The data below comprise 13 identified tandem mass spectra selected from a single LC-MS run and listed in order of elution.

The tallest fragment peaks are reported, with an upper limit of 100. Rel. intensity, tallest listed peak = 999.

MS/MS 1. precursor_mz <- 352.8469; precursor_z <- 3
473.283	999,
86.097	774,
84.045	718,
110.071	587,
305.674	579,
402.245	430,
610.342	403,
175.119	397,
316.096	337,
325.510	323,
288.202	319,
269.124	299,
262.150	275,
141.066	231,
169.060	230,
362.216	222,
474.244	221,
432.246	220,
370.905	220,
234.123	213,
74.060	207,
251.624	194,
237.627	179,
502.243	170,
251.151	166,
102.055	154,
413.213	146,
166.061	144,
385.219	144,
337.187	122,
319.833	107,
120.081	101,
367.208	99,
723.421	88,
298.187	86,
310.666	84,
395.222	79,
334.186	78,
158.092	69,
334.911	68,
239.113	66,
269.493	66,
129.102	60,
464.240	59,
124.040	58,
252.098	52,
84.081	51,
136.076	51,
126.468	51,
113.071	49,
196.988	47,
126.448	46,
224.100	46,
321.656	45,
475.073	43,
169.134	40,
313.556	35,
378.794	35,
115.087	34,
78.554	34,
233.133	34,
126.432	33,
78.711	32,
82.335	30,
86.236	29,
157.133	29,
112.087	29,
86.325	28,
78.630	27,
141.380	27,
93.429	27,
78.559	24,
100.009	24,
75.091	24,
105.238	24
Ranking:
1) EGM(ox)IHANIR - 99%
Matched intensity: 58% | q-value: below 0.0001 | Order taken from the database: G2-M3
Fragment assignments:
immonium E-18: 84.045
immonium L/I: 86.097
a1: 102.055
immonium H: 110.071
immonium R-17: 112.087
y1-17: 158.092
b2-18: 169.060
y1: 175.119
internal IH: 251.151
y2: 288.202
y5^2: 305.674
b3-18: 316.096
y6^2: 362.216
y3-17: 385.219
y3: 402.245
y8-64^2: 432.246
y8^2: 464.240
y4: 473.283
y5: 610.342
y6: 723.421

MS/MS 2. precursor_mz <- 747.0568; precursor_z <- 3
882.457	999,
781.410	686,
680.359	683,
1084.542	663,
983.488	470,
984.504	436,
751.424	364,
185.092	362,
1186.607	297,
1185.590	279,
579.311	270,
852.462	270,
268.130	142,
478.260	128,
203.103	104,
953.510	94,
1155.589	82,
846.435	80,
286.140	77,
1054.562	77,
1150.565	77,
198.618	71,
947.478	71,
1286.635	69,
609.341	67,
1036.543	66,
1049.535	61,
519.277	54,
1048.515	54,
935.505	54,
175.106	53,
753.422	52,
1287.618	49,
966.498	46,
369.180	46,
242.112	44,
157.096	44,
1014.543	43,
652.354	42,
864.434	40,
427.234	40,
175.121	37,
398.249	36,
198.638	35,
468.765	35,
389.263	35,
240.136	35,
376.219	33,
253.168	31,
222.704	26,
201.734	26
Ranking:
1) IRQPNAATTTTTTTTTTTTTR - 99%
Matched intensity: 76% | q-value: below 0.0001 | Order taken from the database: I1-Q3, P4-N5
Fragment assignments:
internal TT-28: 175.106
y1: 175.121
internal TT-18: 185.092
internal TT: 203.103
b2-17: 253.168
b7^2: 376.219
b3: 398.249
y4: 478.260
b10-17^2: 519.277
y5: 579.311
b5: 609.341
y6: 680.359
b7: 751.424
y7: 781.410
b8: 852.462
y8-18: 864.434
y8: 882.457
b9-18: 935.505
b9: 953.510
y9: 983.488
b10-18: 1036.543
b10: 1054.562
y10: 1084.542
b11: 1155.589
y11: 1185.590
y12: 1286.635

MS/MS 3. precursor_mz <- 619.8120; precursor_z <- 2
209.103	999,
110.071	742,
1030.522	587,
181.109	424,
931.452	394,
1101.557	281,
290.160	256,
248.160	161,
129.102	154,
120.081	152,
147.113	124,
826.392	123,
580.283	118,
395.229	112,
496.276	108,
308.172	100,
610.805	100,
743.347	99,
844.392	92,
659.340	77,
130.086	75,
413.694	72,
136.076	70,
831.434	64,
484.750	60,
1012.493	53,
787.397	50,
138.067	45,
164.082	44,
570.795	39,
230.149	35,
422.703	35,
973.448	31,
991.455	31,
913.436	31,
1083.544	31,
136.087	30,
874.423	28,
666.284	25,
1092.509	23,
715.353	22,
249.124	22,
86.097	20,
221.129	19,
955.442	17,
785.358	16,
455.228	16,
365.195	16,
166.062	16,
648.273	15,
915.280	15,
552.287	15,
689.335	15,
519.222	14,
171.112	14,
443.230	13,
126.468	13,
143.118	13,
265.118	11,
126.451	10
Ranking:
1) HAVGSGAYTFTK - 99%
Matched intensity: 90% | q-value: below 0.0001 | Order taken from the database: G6-A7
Fragment assignments:
immonium H: 110.071
immonium F: 120.081
y1-18: 129.102
y1-17: 130.086
immonium Y: 136.076
internal AV-28: 143.118
y1: 147.113
internal AV: 171.112
a2: 181.109
b2: 209.103
internal TF-28: 221.129
y2-18: 230.149
y2: 248.160
internal TF: 249.124
internal YT: 265.118
b3-18: 290.160
b3: 308.172
b4: 365.195
y3: 395.229
b9-18^2: 413.694
b9^2: 422.703
y4: 496.276
a7: 552.287
b7: 580.283
p-18^2: 610.805
y5: 659.340
a8: 715.353
b8: 743.347
y7: 787.397
b9: 844.392
y8: 874.423
y9-18: 913.436
y9: 931.452
b10-18: 973.448
b10: 991.455
y10: 1030.522
y11-18: 1083.544
b11: 1092.509
y11: 1101.557

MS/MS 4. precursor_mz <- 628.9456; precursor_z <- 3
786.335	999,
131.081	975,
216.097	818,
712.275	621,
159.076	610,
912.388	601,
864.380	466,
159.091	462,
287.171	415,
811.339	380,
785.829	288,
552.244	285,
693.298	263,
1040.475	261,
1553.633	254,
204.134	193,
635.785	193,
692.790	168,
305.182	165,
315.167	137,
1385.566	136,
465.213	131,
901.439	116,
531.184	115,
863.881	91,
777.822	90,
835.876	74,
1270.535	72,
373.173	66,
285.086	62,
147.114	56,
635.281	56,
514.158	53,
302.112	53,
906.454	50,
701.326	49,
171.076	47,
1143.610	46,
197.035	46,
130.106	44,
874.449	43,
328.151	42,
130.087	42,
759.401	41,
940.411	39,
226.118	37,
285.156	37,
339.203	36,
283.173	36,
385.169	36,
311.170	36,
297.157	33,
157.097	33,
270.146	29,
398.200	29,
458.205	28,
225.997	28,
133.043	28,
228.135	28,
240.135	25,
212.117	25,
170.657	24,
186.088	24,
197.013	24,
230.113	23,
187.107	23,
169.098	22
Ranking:
1) SAGVWDNDKTVC(cam)SC(cam)TGK - 99%
Matched intensity: 70% | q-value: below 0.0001 | Order taken from the database: S1-A2, N7-D8
Fragment assignments:
y1-17: 130.087
a2: 131.081
immonium C(cam): 133.043
y1: 147.114
internal GV: 157.097
b2: 159.076
immonium W: 159.091
y2-17: 187.107
y2: 204.134
b3: 216.097
internal AGV: 228.135
y3-18: 287.171
b4-18: 297.157
internal WD: 302.112
y3: 305.182
b4: 315.167
internal GVWD: 458.205
y4: 465.213
internal WDND: 531.184
y5: 552.244
y11^2: 635.281
y12^2: 692.790
y12^2 M+1: 693.298
y6: 712.275
y13^2: 785.829
y7: 811.339
y15^2: 863.881
y8: 912.388
y9: 1040.475
y13-17: 1553.633

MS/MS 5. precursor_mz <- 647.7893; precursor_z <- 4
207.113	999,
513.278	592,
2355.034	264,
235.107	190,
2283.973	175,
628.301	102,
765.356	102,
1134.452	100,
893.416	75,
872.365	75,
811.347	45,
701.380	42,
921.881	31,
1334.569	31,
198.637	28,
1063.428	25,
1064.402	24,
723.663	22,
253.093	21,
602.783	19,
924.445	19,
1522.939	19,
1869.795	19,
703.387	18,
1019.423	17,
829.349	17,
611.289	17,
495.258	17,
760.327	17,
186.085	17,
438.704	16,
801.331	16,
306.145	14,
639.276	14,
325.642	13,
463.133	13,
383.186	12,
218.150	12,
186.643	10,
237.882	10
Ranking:
1) SFADTERPSDFDQAQQHDPSGPR - 90%
Matched intensity: 65% | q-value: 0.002 | Order taken from the database: S1-F2, D4-Q15, P19-R23
Fragment assignments:
a2: 207.113
b2: 235.107
internal HD: 253.093
b3: 306.145
y7^2: 383.186
y8-17^2: 438.704
y5: 513.278
y6: 628.301
y7: 765.356
y8: 893.416

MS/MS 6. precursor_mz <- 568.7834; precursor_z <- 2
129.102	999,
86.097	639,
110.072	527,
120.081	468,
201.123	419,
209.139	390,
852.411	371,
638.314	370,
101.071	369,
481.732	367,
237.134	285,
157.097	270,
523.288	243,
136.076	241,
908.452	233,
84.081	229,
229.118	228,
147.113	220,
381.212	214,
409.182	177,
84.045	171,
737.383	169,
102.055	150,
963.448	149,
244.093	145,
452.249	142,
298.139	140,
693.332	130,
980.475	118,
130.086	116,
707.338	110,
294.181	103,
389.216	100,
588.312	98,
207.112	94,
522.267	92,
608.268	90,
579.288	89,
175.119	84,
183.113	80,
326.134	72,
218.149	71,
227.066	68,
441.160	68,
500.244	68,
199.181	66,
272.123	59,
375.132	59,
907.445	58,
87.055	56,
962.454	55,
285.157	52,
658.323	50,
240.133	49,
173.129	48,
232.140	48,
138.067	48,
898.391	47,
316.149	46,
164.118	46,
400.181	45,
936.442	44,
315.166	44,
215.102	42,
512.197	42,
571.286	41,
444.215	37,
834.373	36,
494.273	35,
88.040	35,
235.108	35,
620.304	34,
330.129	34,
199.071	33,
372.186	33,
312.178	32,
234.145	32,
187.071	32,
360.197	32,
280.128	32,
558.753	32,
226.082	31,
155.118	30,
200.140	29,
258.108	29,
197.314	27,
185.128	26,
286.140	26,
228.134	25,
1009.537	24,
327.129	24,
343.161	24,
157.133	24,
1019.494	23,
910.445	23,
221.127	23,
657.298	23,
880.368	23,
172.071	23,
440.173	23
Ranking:
1) GVQDVDAASFK - 99%
Matched intensity: 45% | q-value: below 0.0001 | Order taken from the database: G1-V2
Fragment assignments:
immonium Q-17: 84.045
immonium K-17: 84.081
immonium D: 88.040
immonium Q: 101.071
immonium F: 120.081
a2: 129.102
y1-17: 130.086
y1: 147.113
b2: 157.097
internal DAA: 258.108
b3: 285.157
internal VDA: 286.140
y2: 294.181
internal DVD: 330.129
internal VQD: 343.161
a4: 372.186
y3: 381.212
b4: 400.181
y4: 452.249
y9-18^2: 481.732
y5: 523.288
y6-18: 620.304
y6: 638.314
y7: 737.383
y8: 852.411
y9-18: 962.454
y9-17: 963.448
y9: 980.475

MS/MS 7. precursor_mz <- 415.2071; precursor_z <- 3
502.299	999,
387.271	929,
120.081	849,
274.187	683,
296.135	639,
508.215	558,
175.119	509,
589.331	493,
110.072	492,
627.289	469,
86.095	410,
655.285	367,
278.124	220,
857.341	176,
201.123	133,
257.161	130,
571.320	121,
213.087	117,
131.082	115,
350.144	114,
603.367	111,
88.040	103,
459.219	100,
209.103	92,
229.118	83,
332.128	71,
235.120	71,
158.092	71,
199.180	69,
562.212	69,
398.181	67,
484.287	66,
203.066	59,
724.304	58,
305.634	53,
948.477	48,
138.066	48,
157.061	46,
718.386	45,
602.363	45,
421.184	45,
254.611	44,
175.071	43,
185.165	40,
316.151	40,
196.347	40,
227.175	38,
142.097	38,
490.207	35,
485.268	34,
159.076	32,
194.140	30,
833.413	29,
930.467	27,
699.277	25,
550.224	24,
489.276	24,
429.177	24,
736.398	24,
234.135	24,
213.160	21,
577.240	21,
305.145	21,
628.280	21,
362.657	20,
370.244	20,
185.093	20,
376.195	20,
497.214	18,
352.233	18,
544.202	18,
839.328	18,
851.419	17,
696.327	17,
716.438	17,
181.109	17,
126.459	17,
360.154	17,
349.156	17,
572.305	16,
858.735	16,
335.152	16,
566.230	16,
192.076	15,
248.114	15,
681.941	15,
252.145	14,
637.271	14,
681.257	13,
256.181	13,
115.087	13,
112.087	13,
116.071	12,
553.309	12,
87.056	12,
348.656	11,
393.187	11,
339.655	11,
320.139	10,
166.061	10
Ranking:
1) SAHPDFSDLVR - 99%
Matched intensity: 89% | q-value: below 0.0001 | Order taken from the database: S1-A2
Fragment assignments:
immonium L/I: 86.095
immonium D: 88.040
immonium H: 110.072
immonium R-17: 112.087
immonium F: 120.081
a2: 131.082
y1-17: 158.092
b2: 159.076
internal SD-28: 175.071
y1: 175.119
internal AH-28: 181.109
internal PD-28: 185.093
internal LV-28: 185.165
y3^2: 194.140
internal DL-28: 201.123
internal SD: 203.066
internal AH: 209.103
internal PD: 213.087
internal LV: 213.160
internal DL: 229.118
internal HP: 235.120
b5^2: 254.611
y2-17: 257.161
y2: 274.187
b3-18: 278.124
b3: 296.135
internal SDL: 316.151
internal HPD: 350.144
internal PDF: 360.154
b7-18^2: 362.657
y3-17: 370.244
y3: 387.271
b4: 393.187
internal AHPD: 421.184
b8^2: 429.177
y4-18: 484.287
y4-17: 485.268
b5-18: 490.207
internal HPDF: 497.214
y4: 502.299
b5: 508.215
internal PDFSD: 562.212
y5-18: 571.320
y5-17: 572.305
y5: 589.331
a6: 627.289
b6-18: 637.271
b6: 655.285
y6-18: 718.386
b7-18: 724.304
y6: 736.398
y7-18: 833.413
b8-18: 839.328
y7: 851.419
b8: 857.341
y8-18: 930.467
y8: 948.477

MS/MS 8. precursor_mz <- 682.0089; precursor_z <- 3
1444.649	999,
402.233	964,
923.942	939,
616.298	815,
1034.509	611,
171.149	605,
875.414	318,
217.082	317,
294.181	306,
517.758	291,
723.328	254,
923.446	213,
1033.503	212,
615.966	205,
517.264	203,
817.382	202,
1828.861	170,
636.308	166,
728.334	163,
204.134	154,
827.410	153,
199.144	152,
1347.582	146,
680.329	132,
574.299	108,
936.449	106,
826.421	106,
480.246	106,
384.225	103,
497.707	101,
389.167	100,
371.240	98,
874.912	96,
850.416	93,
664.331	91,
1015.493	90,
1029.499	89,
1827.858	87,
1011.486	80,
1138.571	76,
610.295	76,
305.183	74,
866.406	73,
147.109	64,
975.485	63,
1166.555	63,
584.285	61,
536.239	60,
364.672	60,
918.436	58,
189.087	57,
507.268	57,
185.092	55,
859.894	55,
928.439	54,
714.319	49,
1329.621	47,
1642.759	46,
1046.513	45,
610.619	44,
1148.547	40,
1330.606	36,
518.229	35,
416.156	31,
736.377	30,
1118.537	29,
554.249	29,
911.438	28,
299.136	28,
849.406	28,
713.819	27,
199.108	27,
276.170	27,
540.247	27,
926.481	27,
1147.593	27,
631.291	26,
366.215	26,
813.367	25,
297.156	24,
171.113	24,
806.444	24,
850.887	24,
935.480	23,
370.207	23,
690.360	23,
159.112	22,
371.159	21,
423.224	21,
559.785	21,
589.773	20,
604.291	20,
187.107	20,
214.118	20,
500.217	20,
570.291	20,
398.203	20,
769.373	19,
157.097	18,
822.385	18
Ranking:
1) VVPPDRFDVTTHYDPTGK - 99%
Matched intensity: 34% | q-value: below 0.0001 | Order taken from the database: P4-D8, V9-T10, G17-K18
Fragment assignments:
a2: 171.149
y2-17: 187.107
b2: 199.144
y2: 204.134
internal VPP: 294.181
y3: 305.183
internal DPTG: 371.159
y4-18: 384.225
y4: 402.233
internal HYD: 416.156
y5: 517.264
y10^2: 559.785
y16^3: 615.966
y6: 680.329
internal PPDRFD: 728.334
y7: 817.382
y15-17^2: 866.406
y15^2: 874.912
y8: 918.436
y16^2: 923.446
b8: 926.481
y10: 1118.537
b14: 1642.759
y16-18: 1827.858
y16-17: 1828.861
Probable second peptide in the scan: SELPSNVEGGAFR (2+, m/z 681.84): b2 217.082, y5 507.268, y6 636.308, y9 936.449, y10 1033.503

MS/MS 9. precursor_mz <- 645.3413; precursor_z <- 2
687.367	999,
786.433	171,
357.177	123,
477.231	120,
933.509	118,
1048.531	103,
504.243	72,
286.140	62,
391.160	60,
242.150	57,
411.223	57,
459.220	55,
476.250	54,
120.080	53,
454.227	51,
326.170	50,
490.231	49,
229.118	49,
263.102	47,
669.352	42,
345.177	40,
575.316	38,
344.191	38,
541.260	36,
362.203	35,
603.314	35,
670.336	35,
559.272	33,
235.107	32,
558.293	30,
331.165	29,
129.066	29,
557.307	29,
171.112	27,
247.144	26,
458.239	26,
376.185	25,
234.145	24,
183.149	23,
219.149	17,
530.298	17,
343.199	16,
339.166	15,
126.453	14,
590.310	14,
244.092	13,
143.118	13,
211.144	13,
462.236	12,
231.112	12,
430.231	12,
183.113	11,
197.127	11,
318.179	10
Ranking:
1) AGLDFVPIDQSK - 99%
Matched intensity: 87% | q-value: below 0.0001 | Order taken from the database: A1-G2, S11-K12
Fragment assignments:
immonium F: 120.080
b2: 129.066
internal GL-28: 143.118
internal GL: 171.112
internal PI-28: 183.149
internal VP: 197.127
internal PI: 211.144
internal FV-28: 219.149
internal LD: 229.118
y2: 234.145
internal DF-28: 235.107
b3: 242.150
internal DQ: 244.092
internal FV: 247.144
internal DF: 263.102
internal GLD: 286.140
internal PID: 326.170
b4-18: 339.166
y3-18: 344.191
y3-17: 345.177
b4: 357.177
y3: 362.203
internal LDF: 376.185
internal PIDQ: 454.227
y4-18: 459.220
a5: 476.250
y4: 477.231
b5: 504.243
internal PIDQS: 541.260
a6: 575.316
y5: 590.310
b6: 603.314
y6-18: 669.352
y6-17: 670.336
y6: 687.367
y7: 786.433
y8: 933.509
y9: 1048.531

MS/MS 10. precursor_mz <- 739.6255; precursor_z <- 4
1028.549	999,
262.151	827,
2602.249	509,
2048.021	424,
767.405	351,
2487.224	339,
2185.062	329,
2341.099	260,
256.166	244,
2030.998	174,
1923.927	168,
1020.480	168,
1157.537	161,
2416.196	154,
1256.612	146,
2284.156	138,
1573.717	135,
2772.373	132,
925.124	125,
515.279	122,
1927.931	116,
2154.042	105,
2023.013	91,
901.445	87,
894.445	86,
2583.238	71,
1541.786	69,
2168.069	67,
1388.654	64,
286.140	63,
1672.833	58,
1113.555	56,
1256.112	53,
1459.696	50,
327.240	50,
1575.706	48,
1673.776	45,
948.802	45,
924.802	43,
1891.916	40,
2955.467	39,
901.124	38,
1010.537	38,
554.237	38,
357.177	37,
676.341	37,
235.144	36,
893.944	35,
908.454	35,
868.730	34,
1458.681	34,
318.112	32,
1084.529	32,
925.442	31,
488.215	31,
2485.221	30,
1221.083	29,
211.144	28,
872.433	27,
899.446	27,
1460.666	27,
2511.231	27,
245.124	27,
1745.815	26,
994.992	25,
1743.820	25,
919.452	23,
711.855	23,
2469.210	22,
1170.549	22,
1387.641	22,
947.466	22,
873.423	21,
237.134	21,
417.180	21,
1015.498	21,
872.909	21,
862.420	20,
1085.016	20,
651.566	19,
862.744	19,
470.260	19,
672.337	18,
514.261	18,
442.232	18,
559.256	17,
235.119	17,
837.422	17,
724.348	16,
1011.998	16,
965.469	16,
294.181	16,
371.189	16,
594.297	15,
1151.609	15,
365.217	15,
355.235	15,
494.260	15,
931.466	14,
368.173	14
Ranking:
1) LAAVDAMVHPFFDELRDPSTRLPDSR - 90%
Matched intensity: 47% | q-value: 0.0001 | Order taken from the database: L1-A3, A6-M7, P10-D13, E14-D17, P18-D24, S25-R26
Fragment assignments:
internal LP: 211.144
internal HP: 235.119
internal VH: 237.134
y2-17: 245.124
b3: 256.166
y2: 262.151
internal AVD: 286.140
internal DAM: 318.112
a4: 327.240
b4: 355.235
internal AAVD: 357.177
internal MVH: 368.173
internal VDAM: 417.180
b5: 470.260
b10-18^2: 494.260
internal DELR: 514.261
b7: 672.337
y15-17^2: 893.944
b9: 908.454
y9-18: 1010.537
y17-18^2: 1015.498
y9: 1028.549
y18-17^2: 1084.529
y13: 1541.786
b17: 1927.931
y17-17: 2030.998
y17: 2048.021
y18-17: 2168.069
y18: 2185.062
y19: 2284.156
y21-17: 2469.210
y22-18: 2583.238
p: 2955.467

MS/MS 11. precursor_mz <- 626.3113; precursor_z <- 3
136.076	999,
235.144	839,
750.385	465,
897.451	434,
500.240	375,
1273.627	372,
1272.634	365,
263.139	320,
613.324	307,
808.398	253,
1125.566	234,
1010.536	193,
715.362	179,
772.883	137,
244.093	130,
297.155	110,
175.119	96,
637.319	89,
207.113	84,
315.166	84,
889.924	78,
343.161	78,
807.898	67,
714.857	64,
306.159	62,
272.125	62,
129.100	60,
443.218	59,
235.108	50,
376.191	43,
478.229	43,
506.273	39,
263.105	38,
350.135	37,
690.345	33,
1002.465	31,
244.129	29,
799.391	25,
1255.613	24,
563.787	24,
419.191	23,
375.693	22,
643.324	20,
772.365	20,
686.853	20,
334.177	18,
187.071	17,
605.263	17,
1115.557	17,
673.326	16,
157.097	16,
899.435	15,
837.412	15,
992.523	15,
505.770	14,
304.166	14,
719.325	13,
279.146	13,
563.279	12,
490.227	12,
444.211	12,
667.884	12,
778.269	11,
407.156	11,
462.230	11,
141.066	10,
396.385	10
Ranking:
1) VYADGVFDLFHLGHMR - 99%
Matched intensity: 80% | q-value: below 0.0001 | Order taken from the database: V1-Y2, G5-V6
Fragment assignments:
immonium Y: 136.076
internal GV: 157.097
y1: 175.119
internal AD: 187.071
internal YA-28: 207.113
internal YA: 235.108
a2: 235.144
internal ADG: 244.093
internal FD: 263.105
b2: 263.139
internal DGV: 272.125
internal GVF: 304.166
y2: 306.159
b3: 334.177
internal ADGV: 343.161
internal YAD: 350.135
y6^2: 375.693
internal YADG: 407.156
internal DGVF: 419.191
y3: 443.218
y4: 500.240
y8^2: 505.770
y9^2: 563.279
y5: 613.324
y12^2: 714.857
y6: 750.385
y13^2: 772.365
y14-17^2: 799.391
y14^2: 807.898
y7: 897.451
y8: 1010.536
y9: 1125.566
y10-17: 1255.613
y10: 1272.634
y10 M+1: 1273.627

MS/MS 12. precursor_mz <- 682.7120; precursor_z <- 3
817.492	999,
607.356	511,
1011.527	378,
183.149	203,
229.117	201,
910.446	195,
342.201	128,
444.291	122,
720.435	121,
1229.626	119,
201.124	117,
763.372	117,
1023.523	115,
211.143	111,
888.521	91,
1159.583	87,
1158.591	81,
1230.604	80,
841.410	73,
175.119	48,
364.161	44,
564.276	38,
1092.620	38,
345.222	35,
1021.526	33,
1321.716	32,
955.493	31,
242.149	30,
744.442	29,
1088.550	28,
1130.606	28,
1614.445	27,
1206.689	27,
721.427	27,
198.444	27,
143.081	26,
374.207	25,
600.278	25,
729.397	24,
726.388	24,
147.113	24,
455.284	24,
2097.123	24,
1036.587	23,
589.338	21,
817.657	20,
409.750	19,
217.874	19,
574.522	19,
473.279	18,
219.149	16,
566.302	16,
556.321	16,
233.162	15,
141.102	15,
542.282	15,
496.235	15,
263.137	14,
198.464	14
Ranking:
1) AAVYALHDLGFAPIYVVAR - 99%
Matched intensity: 70% | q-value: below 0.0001 | Order taken from the database: Y4-L6, V17-A18
Fragment assignments:
b2: 143.081
y1: 175.119
internal PI-28: 183.149
internal DL-28: 201.124
internal PI: 211.143
internal DL: 229.117
b3: 242.149
internal VY: 263.137
y3: 345.222
internal PIY: 374.207
y4: 444.291
b6: 589.338
y5: 607.356
y6: 720.435
b7: 726.388
y13^2: 729.397
y7: 817.492
b8: 841.410
y8: 888.521
b10: 1011.527
y10: 1092.620
b11: 1158.591
b12: 1229.626

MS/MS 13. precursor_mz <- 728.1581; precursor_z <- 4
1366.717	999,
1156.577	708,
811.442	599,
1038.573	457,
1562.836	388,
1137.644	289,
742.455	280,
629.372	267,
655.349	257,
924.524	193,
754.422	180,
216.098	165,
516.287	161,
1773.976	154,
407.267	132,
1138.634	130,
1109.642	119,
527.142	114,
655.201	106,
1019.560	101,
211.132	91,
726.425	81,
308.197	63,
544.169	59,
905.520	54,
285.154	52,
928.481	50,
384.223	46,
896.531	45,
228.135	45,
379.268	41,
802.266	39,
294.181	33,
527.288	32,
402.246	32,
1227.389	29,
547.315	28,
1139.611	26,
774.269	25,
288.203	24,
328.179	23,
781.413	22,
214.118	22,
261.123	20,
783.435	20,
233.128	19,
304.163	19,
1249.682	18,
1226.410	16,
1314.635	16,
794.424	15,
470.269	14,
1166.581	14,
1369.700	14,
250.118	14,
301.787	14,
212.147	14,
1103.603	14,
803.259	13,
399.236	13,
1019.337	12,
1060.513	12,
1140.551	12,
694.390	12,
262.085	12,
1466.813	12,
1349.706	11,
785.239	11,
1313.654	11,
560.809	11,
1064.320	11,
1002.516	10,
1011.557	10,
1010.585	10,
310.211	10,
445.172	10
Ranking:
1) RIEAGQVGINVPIPVPLPMFSFTGNKK - 99%
Matched intensity: 69% | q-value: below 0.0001 | Order taken from the database: R1-E3, P12-I13, P14-V15, P16-L17, P18-M19, T23-K27
Fragment assignments:
internal NV: 214.118
internal QV: 228.135
internal GQV: 285.154
internal PVP: 294.181
internal PIP: 308.197
internal VPI: 310.211
b6^2: 328.179
internal VGIN: 384.223
b3: 399.236
internal VPIP: 407.267
b4: 470.269
b5: 527.288
y5: 547.315
b11-17^2: 560.809
b6: 655.349
y6: 694.390
a7: 726.425
b7: 754.422
y7: 781.413
b8-17: 794.424
b8: 811.442
a9: 896.531
b9: 924.524
y8: 928.481
b10: 1038.573
a11: 1109.642
b11: 1137.644
y10: 1156.577
y12-17: 1349.706
y12: 1366.717
y14: 1562.836

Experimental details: Origin (species): Sordaria macrospora. Recorded for this sample: strain: R19027 (wild type); genotype: wild type; genome: PRJNA391581; material: mycelium; time: 7 days; medium: BMM liquid medium; method: trypsin digestion, pH 8. The peptides come from proteins digested with trypsin.